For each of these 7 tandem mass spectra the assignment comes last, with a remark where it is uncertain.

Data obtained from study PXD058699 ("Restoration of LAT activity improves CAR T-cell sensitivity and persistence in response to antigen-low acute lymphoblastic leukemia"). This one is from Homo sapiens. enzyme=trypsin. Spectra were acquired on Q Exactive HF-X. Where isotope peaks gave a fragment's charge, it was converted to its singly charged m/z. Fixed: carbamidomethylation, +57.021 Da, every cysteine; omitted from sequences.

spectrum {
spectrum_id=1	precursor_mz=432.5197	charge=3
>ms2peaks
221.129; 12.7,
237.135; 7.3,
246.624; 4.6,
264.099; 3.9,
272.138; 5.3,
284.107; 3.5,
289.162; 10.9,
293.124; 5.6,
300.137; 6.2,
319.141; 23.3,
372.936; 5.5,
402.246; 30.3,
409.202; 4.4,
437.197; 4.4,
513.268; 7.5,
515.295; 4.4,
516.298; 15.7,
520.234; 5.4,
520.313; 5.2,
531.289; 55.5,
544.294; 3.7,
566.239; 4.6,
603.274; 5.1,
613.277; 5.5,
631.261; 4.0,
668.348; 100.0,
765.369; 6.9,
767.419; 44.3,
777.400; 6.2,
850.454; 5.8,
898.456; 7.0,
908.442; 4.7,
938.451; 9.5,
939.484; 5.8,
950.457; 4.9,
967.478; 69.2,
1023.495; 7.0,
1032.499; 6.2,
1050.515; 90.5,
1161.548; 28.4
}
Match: ETS[+79.9663]MVHELNR
P(correct): 60%
Other contenders: ET[+79.9663]SMVHELNR (35%)
Organism: Homo sapiens
Marked peaks for the leading candidate: int(VH) 237.135, y(2)-NH3 272.138, y(2) 289.162, y(3) 402.246, y(4) 531.289, y(5) 668.348, y(6) 767.419, y(7) 898.456, y(8)-H3PO4 967.478

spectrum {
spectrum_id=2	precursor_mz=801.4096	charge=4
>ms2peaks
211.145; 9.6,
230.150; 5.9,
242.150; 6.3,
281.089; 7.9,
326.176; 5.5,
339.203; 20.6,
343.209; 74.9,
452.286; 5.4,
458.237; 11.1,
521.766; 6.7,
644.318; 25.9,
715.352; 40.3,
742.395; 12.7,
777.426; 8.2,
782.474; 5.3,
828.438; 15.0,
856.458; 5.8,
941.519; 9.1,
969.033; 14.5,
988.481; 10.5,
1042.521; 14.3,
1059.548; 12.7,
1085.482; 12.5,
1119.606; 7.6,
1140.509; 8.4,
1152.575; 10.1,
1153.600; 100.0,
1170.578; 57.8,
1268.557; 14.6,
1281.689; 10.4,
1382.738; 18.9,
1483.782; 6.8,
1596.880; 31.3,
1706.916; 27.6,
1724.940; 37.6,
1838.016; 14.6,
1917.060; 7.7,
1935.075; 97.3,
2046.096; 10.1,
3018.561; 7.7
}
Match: LS[+79.9663]PTKEAFGEQPLQLTTKPDLLAWDPAR
P(correct): 95%
Modifications: phosphorylation on S2 | Explained intensity: 89% | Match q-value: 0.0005 | Organism: Homo sapiens | Residues the ladder does not order: L1-S2, P3-E10, P19-D20, P26-R28
Marked peaks: int(PL) 211.145, int(TK) 230.150, int(LQ) 242.150, b(2) 281.089, y(3)-NH3 326.176, int(QPL) 339.203, y(3) 343.209, int(PLQL) 452.286, y(4) 458.237, b(10)-H3PO4++ 521.766, y(5) 644.318, y(6) 715.352, y(13)++ 742.395, y(7) 828.438, b(8)-H3PO4 856.458, y(8) 941.519, b(10)-H3PO4 1042.521, b(10) 1140.509, y(10) 1153.600, b(11)-H3PO4 1170.578, b(11) 1268.557, y(11) 1281.689, y(12) 1382.738, y(13) 1483.782, y(14) 1596.880, y(15)-H2O 1706.916, y(15) 1724.940, y(16) 1838.016, y(17)-H2O 1917.060, y(17) 1935.075, y(18)-NH3 2046.096

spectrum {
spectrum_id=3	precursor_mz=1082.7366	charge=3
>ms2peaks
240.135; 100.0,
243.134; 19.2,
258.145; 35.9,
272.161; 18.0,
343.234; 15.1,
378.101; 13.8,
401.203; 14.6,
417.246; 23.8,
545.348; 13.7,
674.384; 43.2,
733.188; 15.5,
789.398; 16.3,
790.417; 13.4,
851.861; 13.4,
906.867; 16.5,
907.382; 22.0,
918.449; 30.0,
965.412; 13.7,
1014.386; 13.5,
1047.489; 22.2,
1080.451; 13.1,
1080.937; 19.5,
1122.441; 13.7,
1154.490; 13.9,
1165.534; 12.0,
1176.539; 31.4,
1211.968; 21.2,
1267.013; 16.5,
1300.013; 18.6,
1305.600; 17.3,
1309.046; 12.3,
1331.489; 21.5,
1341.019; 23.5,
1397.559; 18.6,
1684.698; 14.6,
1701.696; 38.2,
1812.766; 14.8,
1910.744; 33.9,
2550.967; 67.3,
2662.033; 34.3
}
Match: VSALEEDM[+15.9949]DDVES[+79.9663]S[+79.9663]EEEEEEDEKLER
P(correct): 75%
Other contenders: VS[+79.9663]ALEEDM[+15.9949]DDVES[+79.9663]SEEEEEEDEKLER (5%); VS[+79.9663]ALEEDM[+15.9949]DDVESS[+79.9663]EEEEEEDEKLER (5%)
Organism: Homo sapiens
Marked peaks for the leading candidate: b(3)-H2O 240.135, b(3) 258.145, int(SAL) 272.161, int(SALE) 401.203, y(3) 417.246, y(4) 545.348, y(5) 674.384, y(6) 789.398, y(7) 918.449, y(16)-H3PO4++ 1014.386, y(8) 1047.489, y(9) 1176.539, y(10) 1305.600

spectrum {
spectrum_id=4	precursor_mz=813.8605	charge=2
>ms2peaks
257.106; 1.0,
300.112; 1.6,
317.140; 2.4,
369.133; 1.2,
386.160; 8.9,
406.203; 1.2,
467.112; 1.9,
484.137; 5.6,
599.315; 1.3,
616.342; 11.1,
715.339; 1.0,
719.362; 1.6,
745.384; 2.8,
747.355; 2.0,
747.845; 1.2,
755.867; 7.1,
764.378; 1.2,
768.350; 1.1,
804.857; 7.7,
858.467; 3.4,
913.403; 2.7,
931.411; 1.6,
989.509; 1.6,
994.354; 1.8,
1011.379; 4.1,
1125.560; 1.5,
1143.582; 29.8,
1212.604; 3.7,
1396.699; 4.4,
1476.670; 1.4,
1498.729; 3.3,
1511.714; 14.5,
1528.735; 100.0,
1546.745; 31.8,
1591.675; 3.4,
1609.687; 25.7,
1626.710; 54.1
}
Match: CRS[+79.9663]PGMLEPLGSSR
P(correct): 99%
Modifications: phosphorylation on S3 | Explained intensity: 42% | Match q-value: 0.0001 | Organism: Homo sapiens | Residues the ladder does not order: C1-R2, P4-G5, P9-L10, G11-R14
Marked peaks: b(2)-NH3 300.112, b(2) 317.140, b(3)-H3PO4 386.160, y(4) 406.203, b(3)-NH3 467.112, b(3) 484.137, y(6)-NH3 599.315, y(6) 616.342, y(7) 745.384, p-H2O++ 804.857, y(8) 858.467, b(8)-H3PO4 913.403, y(9) 989.509, b(8)-NH3 994.354, b(8) 1011.379, y(11) 1143.582, y(12)-H3PO4 1212.604, p 1626.710

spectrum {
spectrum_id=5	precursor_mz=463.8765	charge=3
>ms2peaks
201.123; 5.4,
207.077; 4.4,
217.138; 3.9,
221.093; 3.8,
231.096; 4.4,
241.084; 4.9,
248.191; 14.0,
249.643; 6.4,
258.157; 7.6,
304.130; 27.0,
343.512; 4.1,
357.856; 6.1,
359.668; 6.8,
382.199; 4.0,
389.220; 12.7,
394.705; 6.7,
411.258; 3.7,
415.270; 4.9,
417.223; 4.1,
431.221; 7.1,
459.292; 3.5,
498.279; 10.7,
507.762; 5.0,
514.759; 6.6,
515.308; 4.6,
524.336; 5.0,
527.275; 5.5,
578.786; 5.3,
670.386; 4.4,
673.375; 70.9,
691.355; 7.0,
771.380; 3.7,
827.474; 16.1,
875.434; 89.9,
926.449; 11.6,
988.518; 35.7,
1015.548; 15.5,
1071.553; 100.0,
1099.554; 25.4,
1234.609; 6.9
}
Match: GYT[+79.9663]ISDSAPSRR
P(correct): 99%
Modifications: phosphorylation on T3 | Explained intensity: 67% | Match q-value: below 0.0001 | Organism: Homo sapiens | Residues the ladder does not order: G1-Y2, S7-A8, P9-R12
Marked peaks: int(IS) 201.123, b(2) 221.093, y(4)-NH3++ 249.643, y(4)++ 258.157, b(3)-H3PO4 304.130, y(7)++ 394.705, p-H3PO4+++ 431.221, y(4)-NH3 498.279, y(4) 515.308, y(6) 673.375, y(7)-NH3 771.380, y(8) 875.434, y(9) 988.518, y(10)-H3PO4 1071.553, y(11)-H3PO4 1234.609

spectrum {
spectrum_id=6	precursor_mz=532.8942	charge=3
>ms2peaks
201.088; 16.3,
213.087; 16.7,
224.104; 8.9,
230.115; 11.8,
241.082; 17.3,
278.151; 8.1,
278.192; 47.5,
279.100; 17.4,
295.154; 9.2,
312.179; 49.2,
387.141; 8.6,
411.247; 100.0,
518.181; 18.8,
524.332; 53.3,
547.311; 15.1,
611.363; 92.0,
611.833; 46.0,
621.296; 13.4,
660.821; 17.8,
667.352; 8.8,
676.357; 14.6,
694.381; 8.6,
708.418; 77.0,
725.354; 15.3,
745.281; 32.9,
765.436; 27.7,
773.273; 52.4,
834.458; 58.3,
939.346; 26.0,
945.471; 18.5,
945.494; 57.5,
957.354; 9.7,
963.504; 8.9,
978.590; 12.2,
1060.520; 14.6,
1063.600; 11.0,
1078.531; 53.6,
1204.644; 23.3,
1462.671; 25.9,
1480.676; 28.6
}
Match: QEYDES[+79.9663]GPSIVHR
P(correct): 99%
Modifications: phosphorylation on S6 | Explained intensity: 51% | Residues the ladder does not order: Q1-S6, H12-R13
Marked peaks: a(2) 230.115, b(2)-NH3 241.082, int(YD) 279.100, y(2)-NH3 295.154, y(2) 312.179, y(3) 411.247, y(4) 524.332, y(5) 611.363, y(11)-H3PO4++ 621.296, y(6) 708.418, y(7) 765.436, y(8)-H3PO4 834.458, y(9)-H3PO4 963.504, y(10)-H3PO4 1078.531

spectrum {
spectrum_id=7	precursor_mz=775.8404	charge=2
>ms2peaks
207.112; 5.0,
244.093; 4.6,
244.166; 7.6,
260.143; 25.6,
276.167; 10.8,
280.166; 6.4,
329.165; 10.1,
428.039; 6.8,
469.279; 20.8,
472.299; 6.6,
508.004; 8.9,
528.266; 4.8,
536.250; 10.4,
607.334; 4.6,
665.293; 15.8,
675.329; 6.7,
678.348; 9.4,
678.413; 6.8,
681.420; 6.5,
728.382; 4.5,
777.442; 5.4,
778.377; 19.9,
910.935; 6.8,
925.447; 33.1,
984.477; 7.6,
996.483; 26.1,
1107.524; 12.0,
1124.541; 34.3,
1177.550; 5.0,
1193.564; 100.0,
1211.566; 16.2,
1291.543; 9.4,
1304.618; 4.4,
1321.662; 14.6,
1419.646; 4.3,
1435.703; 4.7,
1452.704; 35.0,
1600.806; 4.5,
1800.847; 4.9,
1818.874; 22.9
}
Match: MKS[+79.9663]QAFIEMETR
P(correct): 99%
Modifications: phosphorylation on S3 | Explained intensity: 62% | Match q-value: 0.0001 | Organism: Homo sapiens | Residues the ladder does not order: M9-E10, T11-R12
Marked peaks: b(2) 260.143, y(2) 276.167, b(3)-H3PO4 329.165, b(5)-H3PO4 528.266, y(4) 536.250, y(5) 665.293, b(6)-H3PO4 675.329, y(6) 778.377, y(7) 925.447, y(8) 996.483, y(9)-NH3 1107.524, y(9) 1124.541, b(10)-H3PO4 1177.550, y(10)-H3PO4 1193.564, y(10) 1291.543, y(11)-H3PO4 1321.662, y(11) 1419.646